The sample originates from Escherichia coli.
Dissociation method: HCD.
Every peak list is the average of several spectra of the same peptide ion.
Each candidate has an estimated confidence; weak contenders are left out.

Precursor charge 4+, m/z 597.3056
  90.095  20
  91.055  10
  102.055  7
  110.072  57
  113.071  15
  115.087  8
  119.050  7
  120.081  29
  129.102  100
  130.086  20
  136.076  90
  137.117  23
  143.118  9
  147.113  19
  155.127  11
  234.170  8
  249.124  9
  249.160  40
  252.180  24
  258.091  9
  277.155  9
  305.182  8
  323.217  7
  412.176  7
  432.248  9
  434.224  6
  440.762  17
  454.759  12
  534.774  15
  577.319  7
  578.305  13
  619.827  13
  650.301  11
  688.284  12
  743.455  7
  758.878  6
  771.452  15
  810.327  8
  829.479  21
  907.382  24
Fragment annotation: 147.113 -> y1 | 305.182 -> y3 | 434.224 -> y4 | 650.301 -> y6 | 810.327 -> y7 | 907.382 -> y8 | 771.452 -> b6 | 454.759 -> b7²⁺ | 534.774 -> b9²⁺ | 619.827 -> b11²⁺ | 129.102 -> y1-H2O | 130.086 -> y1-NH3 | 743.455 -> a6 | 102.055 -> Imm-E | 110.072 -> Imm-H | 120.081 -> Imm-F
Best candidate: KIRFPEHCGIGIKPC[Carbamidomethyl]SEEGTK (confidence 99%)
Modifications: carbamidomethylation on C15 | Molecular formula: C103H168N30O31S2 | Matched intensity: 47% | Backbone bonds with an ion: 10 of 20 | From protein: Isocitrate dehydrogenase [NADP] (icd, P08200) | Position in protein: 187-207 | Organism: Escherichia coli